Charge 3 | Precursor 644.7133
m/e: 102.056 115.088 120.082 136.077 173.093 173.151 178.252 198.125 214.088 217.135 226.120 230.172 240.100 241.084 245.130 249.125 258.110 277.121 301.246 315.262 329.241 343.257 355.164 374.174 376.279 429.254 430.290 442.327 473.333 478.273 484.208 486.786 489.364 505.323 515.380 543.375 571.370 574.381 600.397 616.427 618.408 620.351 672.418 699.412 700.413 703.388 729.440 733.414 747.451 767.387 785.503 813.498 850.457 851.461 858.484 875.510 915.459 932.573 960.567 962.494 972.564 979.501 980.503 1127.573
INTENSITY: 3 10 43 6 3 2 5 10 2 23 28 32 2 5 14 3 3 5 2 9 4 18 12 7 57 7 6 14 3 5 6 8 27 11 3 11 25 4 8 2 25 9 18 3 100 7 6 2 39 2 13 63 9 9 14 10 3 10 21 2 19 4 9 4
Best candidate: [TMT6plex]-IVEELFPQEEIK[TMT6plex] (prob. 99%)
PTMs: a TMT 6/10/11-plex tag on the N-terminus and a TMT 6/10/11-plex tag on K12; Molecular formula: C84[13C]8H148N16[15N]2O26; Theoretical neutral mass: 1931.1021 Da; Bond coverage: 11 of 11; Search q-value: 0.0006; Order taken from the database: none
Ions assigned: immonium E 102.056, immonium F 120.082, internal-PQ-CO 198.125, internal-FP-CO 217.135, internal-PQ 226.120, intact tag 230.172, internal-QE-H2O 240.100, internal-FP 245.130, internal-QE 258.110, a1 315.262, b1 343.257, internal-PQE 355.164, y1 376.279, y5-H2O^2+ 429.254, b2 442.327, y6-NH3^2+ 478.273, internal-PQEE 484.208, y6^2+ 486.786, y2 489.364, a3 543.375, b3 571.370, y3-H2O 600.397, y3 618.408, a4 672.418, b4 700.413, y4-H2O 729.440, y4 747.451, a5 785.503, b5 813.498, y5-NH3 858.484, y5 875.510, a6 932.573, b6 960.567, y6 972.564

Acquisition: Organism: Desulfitobacterium hafniense DCB-2. Proteins were digested with trypsin. Tandem mass spectra were obtained on Orbitrap Fusion Lumos by means of HCD fragmentation.